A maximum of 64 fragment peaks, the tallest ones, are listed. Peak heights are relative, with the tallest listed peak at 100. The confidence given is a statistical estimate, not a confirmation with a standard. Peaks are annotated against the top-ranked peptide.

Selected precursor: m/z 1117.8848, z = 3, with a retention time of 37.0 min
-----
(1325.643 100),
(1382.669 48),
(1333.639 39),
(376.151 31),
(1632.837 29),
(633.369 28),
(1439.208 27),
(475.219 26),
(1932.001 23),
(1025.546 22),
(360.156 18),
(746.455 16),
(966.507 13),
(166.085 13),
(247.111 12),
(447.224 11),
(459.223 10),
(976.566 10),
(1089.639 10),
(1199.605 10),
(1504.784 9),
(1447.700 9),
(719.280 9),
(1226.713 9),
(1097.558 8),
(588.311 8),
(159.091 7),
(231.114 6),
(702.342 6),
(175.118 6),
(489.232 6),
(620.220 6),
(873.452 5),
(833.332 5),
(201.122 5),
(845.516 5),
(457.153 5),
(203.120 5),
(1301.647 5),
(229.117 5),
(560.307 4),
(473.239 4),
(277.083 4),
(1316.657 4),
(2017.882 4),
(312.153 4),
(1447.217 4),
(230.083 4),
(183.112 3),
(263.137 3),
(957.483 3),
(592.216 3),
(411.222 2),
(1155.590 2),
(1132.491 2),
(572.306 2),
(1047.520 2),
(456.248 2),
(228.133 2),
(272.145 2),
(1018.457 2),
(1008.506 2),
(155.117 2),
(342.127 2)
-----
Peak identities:
- 175.118: y1
- 633.369: y5
- 746.455: y6
- 845.516: y7
- 976.566: y8
- 1089.639: y9
- 1226.713: y10
- 1504.784: y12
- 1632.837: y13
- 873.452: y14++
- 1932.001: y15
- 966.507: y15++
- 1097.558: y17++
- 1325.643: y21++
- 1382.669: y22++
- 1439.208: y23++
- 247.111: b2
- 376.151: b3
- 475.219: b4
- 588.311: b5
- 702.342: b6
- 1316.657: y21-H2O++
- 183.112: b2-CH4SO
- 312.153: b3-CH4SO
- 411.222: b4-CH4SO
- 447.224: a4
- 560.307: a5
- 201.122: internal EV-CO
- 203.120: internal MV-CO
- 228.133: internal IN
- 229.117: internal EV
- 231.114: internal MV
- 263.137: internal YV
- 277.083: internal M[+15.9949]E
- 342.127: internal PED
- 457.153: internal PEDD
- 489.232: internal M[+15.9949]EVI
- 620.220: internal PEDDY
- 719.280: internal PEDDYV
- 159.091: W immonium
Shortlist: {"VM[+15.9949]EVINPEDDYVWIQDYHLMVLPTFLR": "99%"}
Chemical formula: C155H231N35O44S2; Mass error: -0.9 ppm; Explained intensity: 75%; Measured neutral mass: 3350.633 Da

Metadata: The biological source of the sample is Arabidopsis thaliana. Protease: trypsin.